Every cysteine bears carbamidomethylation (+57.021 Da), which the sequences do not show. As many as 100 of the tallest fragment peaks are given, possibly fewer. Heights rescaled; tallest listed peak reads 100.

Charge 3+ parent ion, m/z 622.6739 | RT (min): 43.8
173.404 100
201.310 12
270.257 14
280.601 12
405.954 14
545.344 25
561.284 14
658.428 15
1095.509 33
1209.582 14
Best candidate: [-17.0265]-QRLQEDGVDALLVTLGR [uncertain]
Precursor neutral mass: 1865.000 Da
What each peak is:
1095.51 → b10
545.34 → y5
658.43 → y6

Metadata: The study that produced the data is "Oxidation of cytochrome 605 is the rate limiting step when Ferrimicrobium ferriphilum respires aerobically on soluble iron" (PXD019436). The sample analysed here came from Ferrimicrobium acidiphilum DSM 19497. Recorded for this sample: strain: DSM 19497; material: cells. Proteolysis: trypsin. The peptide ions were fragmented by HCD; the mass spectrometer was Orbitrap Fusion.